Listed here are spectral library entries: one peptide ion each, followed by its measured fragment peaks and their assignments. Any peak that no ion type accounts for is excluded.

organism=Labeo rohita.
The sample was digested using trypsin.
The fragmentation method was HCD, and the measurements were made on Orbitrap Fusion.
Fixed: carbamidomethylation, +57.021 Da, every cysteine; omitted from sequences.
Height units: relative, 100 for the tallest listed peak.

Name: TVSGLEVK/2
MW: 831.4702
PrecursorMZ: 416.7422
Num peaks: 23
102.054 3 imm(E)
129.101 10 y1-H2O
130.085 3 y1-NH3
143.116 2 int GL-CO
147.111 7 y1
171.111 2 int GL
173.127 100 a2
183.111 1 b2-H2O
187.106 3 int VS
201.121 14 b2
215.137 6 int LE-CO
243.132 6 int LE
246.179 11 y2
258.142 8 int SGL
300.153 2 int GLE
357.210 4 y3-H2O
375.221 2 y3
387.184 14 int SGLE
458.257 3 b5
488.303 1 y4
545.325 3 y5
632.353 28 y6
731.419 2 y7
Reliability: very strong

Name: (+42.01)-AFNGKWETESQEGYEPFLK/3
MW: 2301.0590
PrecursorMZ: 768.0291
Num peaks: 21
101.070 11 imm(Q)
102.054 21 imm(E)
120.080 100 imm(F)
129.101 26 y1-H2O
136.075 52 imm(Y)
147.112 29 y1
260.195 16 y2
261.122 13 b2
358.210 15 int PFL
407.260 10 y3
504.314 82 y4
615.353 9 y5-H2O
633.354 20 y5
746.355 14 b6
796.414 14 y6
853.439 67 y7
875.395 17 b7
958.434 11 b8-H2O
982.480 57 y8
1093.519 21 y9-NH3
1197.578 14 y10
Reliability: very strong